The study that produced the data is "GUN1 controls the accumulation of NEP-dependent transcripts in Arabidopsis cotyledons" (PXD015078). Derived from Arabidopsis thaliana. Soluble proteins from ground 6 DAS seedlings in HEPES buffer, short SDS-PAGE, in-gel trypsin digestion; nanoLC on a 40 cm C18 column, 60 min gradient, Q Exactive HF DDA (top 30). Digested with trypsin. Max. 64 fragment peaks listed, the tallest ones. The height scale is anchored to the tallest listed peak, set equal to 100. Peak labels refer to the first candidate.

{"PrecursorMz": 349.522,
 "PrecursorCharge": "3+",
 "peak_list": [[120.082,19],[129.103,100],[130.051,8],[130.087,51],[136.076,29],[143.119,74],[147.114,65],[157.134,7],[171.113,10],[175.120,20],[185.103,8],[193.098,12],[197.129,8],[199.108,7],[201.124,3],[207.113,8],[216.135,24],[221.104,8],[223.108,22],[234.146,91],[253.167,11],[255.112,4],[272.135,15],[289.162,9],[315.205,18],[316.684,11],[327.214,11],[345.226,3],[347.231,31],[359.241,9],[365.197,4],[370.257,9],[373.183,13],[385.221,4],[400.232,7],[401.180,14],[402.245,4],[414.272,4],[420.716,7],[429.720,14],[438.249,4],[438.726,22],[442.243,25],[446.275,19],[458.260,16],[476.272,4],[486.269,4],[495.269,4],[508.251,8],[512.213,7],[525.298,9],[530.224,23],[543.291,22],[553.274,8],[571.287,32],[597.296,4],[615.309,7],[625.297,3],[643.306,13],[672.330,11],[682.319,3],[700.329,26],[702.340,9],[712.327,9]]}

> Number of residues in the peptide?
9 residues long.

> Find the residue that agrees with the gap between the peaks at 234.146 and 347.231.
gap=113.085; residue=leucine or isoleucine (L/I); residue mass=113.084

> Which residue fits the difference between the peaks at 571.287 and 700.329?
Measured gap 129.042 versus residue mass 129.043: a match to glutamate (E).

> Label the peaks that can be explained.
129.103 is y1-H2O, 130.087 is y1-NH3, 143.119 is a2, 147.114 is y1, 171.113 is b2, 201.124 is internal LS, 216.135 is y2-H2O, 234.146 is y2, 272.135 is internal RD, 327.214 is b3, 347.231 is y3, 385.221 is internal LRD, 401.180 is internal RDE, 429.720 is y7-H2O²⁺, 438.726 is y7²⁺, 442.243 is b4, 458.260 is y4-H2O, 476.272 is y4, 486.269 is y8-H2O²⁺, 495.269 is y8²⁺, 530.224 is internal RDEE, 543.291 is a5, 553.274 is b5-H2O, 571.287 is b5, 672.330 is a6, 682.319 is b6-H2O, 700.329 is b6, 702.340 is y6-H2O

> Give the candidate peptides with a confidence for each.
GLRDEELSK (99%)